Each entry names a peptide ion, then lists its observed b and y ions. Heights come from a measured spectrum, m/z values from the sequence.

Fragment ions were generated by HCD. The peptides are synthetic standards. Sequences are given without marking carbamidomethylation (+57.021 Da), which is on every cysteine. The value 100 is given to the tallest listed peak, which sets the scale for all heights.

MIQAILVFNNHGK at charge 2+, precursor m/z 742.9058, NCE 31
(147.113 12) "y1"|(204.134 5) "y2"|(245.132 23) "b2"|(341.193 26) "y3"|(373.190 53) "b3"
(444.228 63) "b4"|(455.236 9) "y4"|(464.754 2) "y8^2"|(557.312 20) "b5"|(569.279 14) "y5"
(620.844 9) "y11^2"|(670.396 3) "b6"|(677.385 3) "y12^2"|(716.347 51) "y6"|(815.416 70) "y7"
(928.500 100) "y8"|(1041.584 44) "y9"|(1112.621 53) "y10"|(1240.680 13) "y11"

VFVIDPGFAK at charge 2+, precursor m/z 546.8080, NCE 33
(147.113 4) "y1"|(218.150 3) "y2"|(247.144 47) "b2"|(346.213 5) "b3"|(365.218 2) "y3"
(422.240 3) "y4"|(519.293 100) "y5"|(634.320 15) "y6"|(747.404 23) "y7"|(846.472 35) "y8"
(993.540 7) "y9"

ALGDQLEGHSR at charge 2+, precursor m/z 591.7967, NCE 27
(175.119 7) "y1"|(185.128 38) "b2"|(242.150 10) "b3"|(262.151 15) "y2"|(357.177 14) "b4"
(399.210 8) "y3"|(413.712 11) "y7^2"|(456.231 43) "y4"|(471.225 17) "y8^2"|(485.235 13) "b5"
(499.736 100) "y9^2"|(556.278 40) "y10^2"|(585.274 55) "y5"|(598.320 7) "b6"|(698.358 40) "y6"
(727.362 5) "b7"|(826.417 25) "y7"|(921.442 6) "b9"|(941.444 11) "y8"|(998.465 76) "y9"
(1008.474 2) "b10"

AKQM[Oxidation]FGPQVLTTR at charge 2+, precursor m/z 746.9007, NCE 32
(175.119 20) "y1"|(200.139 39) "b2"|(276.167 11) "y2"|(328.198 32) "b3"|(377.214 29) "y3"
(407.743 11) "y7^2"|(436.253 4) "y8^2"|(475.233 7) "b4"|(490.298 35) "y4"|(509.788 6) "y9^2"
(583.305 2) "y10^2"|(589.367 17) "y5"|(622.302 8) "b5"|(647.335 9) "y11^2"|(711.382 20) "y12^2"
(717.425 3) "y6"|(814.478 54) "y7"|(871.500 100) "y8"|(904.435 2) "b8"|(1003.503 3) "b9"
(1018.568 72) "y9"|(1116.587 1) "b10"|(1165.603 27) "y10"|(1217.635 1) "b11"|(1293.662 11) "y11"

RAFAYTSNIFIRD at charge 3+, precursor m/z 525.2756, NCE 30
(134.045 1) "y1"|(275.653 3) "y4^2"|(290.146 11) "y2"|(332.195 2) "y5^2"|(355.685 7) "b6^2"
(375.214 5) "b3"|(403.230 34) "y3"|(446.251 44) "b4"|(512.764 3) "b9^2"|(550.298 100) "y4"
(609.314 47) "b5"|(663.382 23) "y5"|(710.362 15) "b6"|(777.425 20) "y6"|(797.394 10) "b7"
(864.457 14) "y7"|(911.437 31) "b8"|(965.505 3) "y8"|(1024.521 2) "b9"

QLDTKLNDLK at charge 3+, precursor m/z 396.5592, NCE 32
(147.113 81) "y1"|(242.150 2) "b2"|(260.197 100) "y2"|(365.727 11) "y6^2"|(375.224 12) "y3"
(416.250 23) "y7^2"|(473.764 13) "y8^2"|(489.267 28) "y4"|(521.282 3) "b9^2"|(530.306 2) "y9^2"
(602.351 61) "y5"|(730.446 12) "y6"|(831.493 3) "y7"|(946.520 1) "y8"

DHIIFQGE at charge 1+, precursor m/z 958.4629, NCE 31
(253.093 79) "b2"|(333.140 3) "y3"|(366.177 100) "b3"|(479.261 38) "b4"|(480.209 2) "y4"
(626.330 12) "b5"|(754.388 6) "b6"|(843.436 3) "y7"

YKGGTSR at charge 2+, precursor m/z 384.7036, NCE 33
(175.119 12) "y1"|(262.151 2) "y2"|(292.166 2) "b2"|(303.172 10) "y6^2"|(363.199 1) "y3"
(420.220 5) "y4"|(477.242 100) "y5"|(605.337 12) "y6"

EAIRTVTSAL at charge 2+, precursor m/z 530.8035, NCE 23
(132.102 69) "y1"|(201.087 9) "b2"|(203.139 55) "y2"|(290.171 22) "y3"|(314.171 2) "b3"
(335.698 2) "b6^2"|(386.222 5) "b7^2"|(391.219 18) "y4"|(429.738 21) "b8^2"|(465.256 19) "b9^2"
(470.272 4) "b4"|(490.287 2) "y5"|(571.320 2) "b5"|(591.335 2) "y6"|(670.388 31) "b6"
(747.436 10) "y7"|(771.436 39) "b7"|(858.468 58) "b8"|(860.520 11) "y8"|(929.505 100) "b9"

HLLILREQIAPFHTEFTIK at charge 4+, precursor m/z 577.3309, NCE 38
(147.113 61) "y1"|(251.150 100) "b2"|(260.197 15) "y2"|(361.245 8) "y3"|(364.234 14) "b3"
(438.235 6) "y7^2"|(477.318 3) "b4"|(502.306 58) "b8^2"|(508.313 13) "y4"|(523.640 8) "b13^3"
(557.323 12) "b14^3"|(558.848 34) "b9^2"|(560.295 7) "y9^2"|(594.367 46) "b10^2"|(600.337 7) "b15^3"
(637.356 8) "y5"|(642.893 9) "b11^2"|(649.360 3) "b16^3"|(716.427 14) "b12^2"|(738.403 21) "y6"
(875.462 14) "y7"|(1003.605 8) "b8"|(1119.583 7) "y9"|(1187.726 14) "b10"|(1431.847 3) "b12"

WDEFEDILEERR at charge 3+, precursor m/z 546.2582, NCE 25
(166.114 5) "y2^2"|(175.119 2) "y1"|(230.635 2) "y3^2"|(295.156 1) "y4^2"|(302.114 10) "b2"
(331.220 3) "y2"|(351.698 2) "y5^2"|(408.240 19) "y6^2"|(431.156 3) "b3"|(460.263 1) "y3"
(465.754 12) "y7^2"|(530.275 25) "y8^2"|(603.809 45) "y9^2"|(668.331 81) "y10^2"|(725.844 100) "y11^2"

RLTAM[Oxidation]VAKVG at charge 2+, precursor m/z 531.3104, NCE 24
(175.108 7) "y2"|(295.160 2) "b5^2"|(303.203 8) "y3"|(344.694 4) "b6^2"|(374.240 2) "y4"
(380.213 6) "b7^2"|(444.260 9) "b8^2"|(493.794 100) "b9^2"|(589.313 5) "b5"|(688.381 8) "b6"
(759.418 31) "b7"|(887.513 8) "b8"

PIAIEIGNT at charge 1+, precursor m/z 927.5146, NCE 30
(211.144 27) "b2"|(282.181 100) "b3"|(395.265 42) "b4"|(404.214 5) "y4"|(524.308 97) "b5"
(533.257 5) "y5"|(637.392 24) "b6"|(694.413 9) "b7"|(808.456 5) "b8"